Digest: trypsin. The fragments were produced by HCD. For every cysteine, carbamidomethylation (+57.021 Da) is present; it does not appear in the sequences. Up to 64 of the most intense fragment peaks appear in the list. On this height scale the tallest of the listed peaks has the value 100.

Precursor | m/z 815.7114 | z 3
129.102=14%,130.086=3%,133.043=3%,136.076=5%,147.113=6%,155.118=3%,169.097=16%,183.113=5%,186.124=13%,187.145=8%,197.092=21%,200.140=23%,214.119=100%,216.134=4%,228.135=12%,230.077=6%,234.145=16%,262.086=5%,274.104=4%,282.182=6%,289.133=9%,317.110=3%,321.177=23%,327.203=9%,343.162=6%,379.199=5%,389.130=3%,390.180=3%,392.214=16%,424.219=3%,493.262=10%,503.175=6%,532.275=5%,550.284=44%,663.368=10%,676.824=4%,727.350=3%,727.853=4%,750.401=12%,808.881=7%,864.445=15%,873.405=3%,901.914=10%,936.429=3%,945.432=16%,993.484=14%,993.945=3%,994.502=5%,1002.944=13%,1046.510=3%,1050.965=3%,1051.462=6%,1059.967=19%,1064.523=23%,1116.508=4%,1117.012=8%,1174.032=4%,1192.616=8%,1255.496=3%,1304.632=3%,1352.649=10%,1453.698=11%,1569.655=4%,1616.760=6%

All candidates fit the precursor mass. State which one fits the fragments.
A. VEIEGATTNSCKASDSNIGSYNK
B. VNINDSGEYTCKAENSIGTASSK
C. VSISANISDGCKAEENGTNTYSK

B fits best. Count of matched b and y ions: 3 for A, 26 for B and 2 for C.

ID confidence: 99%
Peaks accounted for: 129.102 y1-H2O, 130.086 y1-NH3, 133.043 imm C(cam), 136.076 imm Y, 147.113 y1, 186.124 a2, 197.092 b2-NH3, 200.140 internal-KA, 214.119 b2, 216.134 y2-H2O, 228.135 internal-NI, 230.077 internal-ND, 234.145 y2, 262.086 internal-TC, 274.104 internal-SGE, 289.133 internal-CK, 317.110 internal-NDS, 321.177 y3, 327.203 b3, 343.162 internal-IND, 389.130 internal-DSGE, 390.180 internal-TCK, 392.214 y4, 424.219 b4-NH3, 493.262 y5, 532.275 y6-H2O, 550.284 y6, 663.368 y7, 676.824 y13 2+, 727.350 y14 2+, 727.853 y14 2+ isotope, 750.401 y8, 808.881 y15 2+, 864.445 y9, 873.405 y16 2+, 901.914 y17 2+, 936.429 y18-H2O 2+, 945.432 y18 2+, 993.484 y10, 993.945 y19-H2O 2+, 1002.944 y19 2+, 1046.510 y11-H2O, 1050.965 y20-H2O 2+, 1051.462 y20-NH3 2+, 1059.967 y20 2+, 1064.523 y11, 1116.508 y21 2+, 1117.012 y21 2+ isotope, 1192.616 y12, 1352.649 y13, 1453.698 y14, 1616.760 y15